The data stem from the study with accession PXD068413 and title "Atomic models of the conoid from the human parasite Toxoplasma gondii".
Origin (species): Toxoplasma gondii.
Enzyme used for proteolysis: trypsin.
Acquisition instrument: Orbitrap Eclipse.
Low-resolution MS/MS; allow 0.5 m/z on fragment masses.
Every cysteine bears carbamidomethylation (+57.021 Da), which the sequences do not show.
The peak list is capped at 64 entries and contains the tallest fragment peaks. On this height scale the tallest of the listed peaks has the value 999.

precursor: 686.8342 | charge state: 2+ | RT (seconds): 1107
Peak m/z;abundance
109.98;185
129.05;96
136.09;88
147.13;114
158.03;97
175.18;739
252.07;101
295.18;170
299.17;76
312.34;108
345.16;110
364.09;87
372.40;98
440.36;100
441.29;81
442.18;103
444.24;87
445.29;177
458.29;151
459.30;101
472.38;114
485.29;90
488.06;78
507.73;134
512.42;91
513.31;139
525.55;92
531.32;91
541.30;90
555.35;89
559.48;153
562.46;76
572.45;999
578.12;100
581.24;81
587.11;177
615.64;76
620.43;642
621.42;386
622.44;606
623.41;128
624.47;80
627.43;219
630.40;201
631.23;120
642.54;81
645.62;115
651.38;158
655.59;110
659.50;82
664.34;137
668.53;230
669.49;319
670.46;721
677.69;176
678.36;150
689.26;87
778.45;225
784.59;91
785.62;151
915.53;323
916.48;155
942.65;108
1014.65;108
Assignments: 109.98: imm H; 175.18: y1+; 440.36: b5-H2O+; 458.29: b5+; 630.40: y11++; 664.34: y5+; 778.45: y6+; 915.53: y7+; 916.48: y7+ M+1; 1014.65: y8+
Call: ISSAVHNWSSER (0.99)
PTMs: none
Theoretical neutral mass: 1371.6531 Da
Cleavages seen: 6 of 11
Organism: Toxoplasma gondii
Observed mass: 1371.654 Da
Order not fixed by the main ion series: S2-A4, W8-E11